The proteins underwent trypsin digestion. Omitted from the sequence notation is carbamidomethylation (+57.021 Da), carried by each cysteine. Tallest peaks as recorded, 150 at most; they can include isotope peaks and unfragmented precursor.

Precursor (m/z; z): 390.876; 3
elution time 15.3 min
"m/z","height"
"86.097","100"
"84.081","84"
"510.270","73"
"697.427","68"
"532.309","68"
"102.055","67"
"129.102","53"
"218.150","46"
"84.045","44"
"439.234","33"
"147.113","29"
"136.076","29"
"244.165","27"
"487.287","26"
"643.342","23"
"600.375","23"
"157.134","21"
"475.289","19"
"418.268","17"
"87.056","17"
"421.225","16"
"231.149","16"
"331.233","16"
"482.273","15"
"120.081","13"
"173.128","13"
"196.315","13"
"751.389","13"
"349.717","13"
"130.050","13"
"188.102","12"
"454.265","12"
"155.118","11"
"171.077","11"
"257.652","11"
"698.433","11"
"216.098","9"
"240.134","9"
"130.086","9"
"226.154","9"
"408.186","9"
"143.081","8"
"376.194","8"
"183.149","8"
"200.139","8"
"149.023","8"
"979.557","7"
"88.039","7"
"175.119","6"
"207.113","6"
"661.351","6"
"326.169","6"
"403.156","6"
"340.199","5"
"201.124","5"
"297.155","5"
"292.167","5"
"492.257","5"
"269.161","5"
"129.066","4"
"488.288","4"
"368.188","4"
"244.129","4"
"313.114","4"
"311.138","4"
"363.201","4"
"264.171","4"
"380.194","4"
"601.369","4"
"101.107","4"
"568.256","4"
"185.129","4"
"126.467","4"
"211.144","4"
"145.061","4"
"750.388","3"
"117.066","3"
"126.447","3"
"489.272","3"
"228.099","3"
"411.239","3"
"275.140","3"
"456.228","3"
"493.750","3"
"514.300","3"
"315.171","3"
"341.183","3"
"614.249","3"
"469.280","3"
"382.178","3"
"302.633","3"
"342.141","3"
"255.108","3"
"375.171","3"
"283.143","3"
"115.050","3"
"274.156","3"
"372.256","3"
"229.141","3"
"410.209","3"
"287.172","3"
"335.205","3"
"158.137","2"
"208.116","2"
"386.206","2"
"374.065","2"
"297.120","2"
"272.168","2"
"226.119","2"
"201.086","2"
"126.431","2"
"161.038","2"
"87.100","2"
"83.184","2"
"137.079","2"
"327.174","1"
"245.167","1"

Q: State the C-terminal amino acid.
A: K, that is, lysine.

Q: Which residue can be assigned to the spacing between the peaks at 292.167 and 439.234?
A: The two peaks differ by 147.067; this matches phenylalanine (F), residue mass 147.068.

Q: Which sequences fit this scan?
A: KYFAEGGSLAK
Probability correct: 0.99

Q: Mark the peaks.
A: y1 at 147.113, y2 at 218.150, y3 at 331.233, y4 at 418.268, y5 at 475.289, y6 at 532.309, y7 at 661.351, b2 at 292.167, b3 at 439.234, b4 at 510.270, y1-H2O at 129.102, y1-NH3 at 130.086, y2-H2O at 200.139, y2-NH3 at 201.124, y5-H2O(2+) at 229.141, y6-H2O at 514.300, y6-H2O(2+) at 257.652, y7-H2O at 643.342, b2-H2O at 274.156, b2-NH3 at 275.140, b3-H2O at 421.225, b4-H2O at 492.257, a1 at 101.107, a2 at 264.171, a3 at 411.239, a4 at 482.273, internal GG-CO at 87.056, internal GG at 115.050, internal GS-CO at 117.066, internal GS at 145.061, internal LA-CO at 157.134, internal LA at 185.129, internal AE at 201.086, internal YF-CO at 283.143, internal YF at 311.138, internal YFA at 382.178, E-H2O immonium at 84.045, K-NH3 immonium at 84.081, L/I immonium at 86.097, E immonium at 102.055, F immonium at 120.081, Y immonium at 136.076, L/I immonium 13C at 87.100, Y immonium 13C at 137.079, internal LA-CO 13C at 158.137

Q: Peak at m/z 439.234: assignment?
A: m/z 439.234 is labelled b3, which refers to the first 3 residues (KYF), charge 1+.

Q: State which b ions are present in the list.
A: b2, b3 and b4.